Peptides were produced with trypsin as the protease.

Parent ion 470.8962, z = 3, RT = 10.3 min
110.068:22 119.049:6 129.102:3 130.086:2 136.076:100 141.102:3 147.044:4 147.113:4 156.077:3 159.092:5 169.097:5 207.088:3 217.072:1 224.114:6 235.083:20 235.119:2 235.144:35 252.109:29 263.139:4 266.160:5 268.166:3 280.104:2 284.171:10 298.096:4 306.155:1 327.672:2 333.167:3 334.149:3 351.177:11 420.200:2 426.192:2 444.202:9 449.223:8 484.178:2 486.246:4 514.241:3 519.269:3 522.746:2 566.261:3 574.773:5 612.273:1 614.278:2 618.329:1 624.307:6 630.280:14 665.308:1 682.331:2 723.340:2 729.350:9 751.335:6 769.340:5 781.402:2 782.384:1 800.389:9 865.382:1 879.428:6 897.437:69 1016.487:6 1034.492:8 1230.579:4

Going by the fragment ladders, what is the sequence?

The precursor m/z of 470.8962 at charge 3+ translates to a neutral mass of 1409.667 Da.

y series, read from the C-terminus, starting from water plus a proton (19.018):
y1 147.113: +128.095 = K
y2 284.171: +137.058 = H
y3 444.202: +160.031 = C(+57.02)
y4 630.280: +186.078 = W
y5 729.350: +99.070 = V
y6 800.389: +71.039 = A
y7 897.437: +97.048 = P
y8 1034.492: +137.055 = H
Delta (MH+ - last y): 376.18 = a gap of unknown composition

b series (read from the N-terminus; start 1.007, a proton):
b2 263.139: +262.132 = possibly V + Y (order not shown)
b4 514.241: +251.102 = possibly H + N (order not shown)
b6 682.331: +168.090 = possibly A + P (order not shown)
b7 781.402: +99.071 = V

b 263.139 plus y 1034.492 differs from the neutral mass plus two protons by 114.05 = N

Reading, N- to C-terminus: [262.132]NHPAVWC[Carbamidomethyl]HK (unresolved stretches are given as masses).

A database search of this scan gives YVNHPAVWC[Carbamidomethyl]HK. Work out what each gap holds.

262.132: YV, 262.132 by calculation
The whole peptide comes to 1409.666 Da, against 1409.667 measured.

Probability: 99%
Fragment annotation:
m/z 136.076: immonium Y
m/z 897.437: y7
m/z 235.144: a2
m/z 252.109: NH internal
m/z 630.280: y4
m/z 351.177: VNH internal
m/z 284.171: y2
m/z 444.202: y3
m/z 800.389: y6
m/z 729.350: y5
m/z 1034.492: y8
m/z 449.223: y7^2+
m/z 224.114: NH-CO internal
m/z 624.307: y10^2+
m/z 751.335: PAVWC[Carbamidomethyl]H internal
m/z 574.773: y9^2+
m/z 266.160: y2-H2O
m/z 159.092: immonium W
m/z 169.097: PA internal
m/z 1230.579: y10-NH3
m/z 298.096: C[Carbamidomethyl]H internal
m/z 263.139: b2
m/z 147.113: y1
m/z 486.246: a4
m/z 129.102: y1-H2O
m/z 514.241: b4
m/z 141.102: PA-CO internal
m/z 566.261: y9-NH3^2+
m/z 268.166: PAV internal
m/z 614.278: PAVWC[Carbamidomethyl] internal
m/z 781.402: b7
m/z 484.178: WC[Carbamidomethyl]H internal
m/z 682.331: b6
m/z 130.086: y1-NH3
m/z 426.192: y3-H2O
m/z 235.119: HP internal
m/z 420.200: NHPA internal
m/z 306.155: HPA internal
m/z 612.273: y4-H2O
m/z 665.308: b6-NH3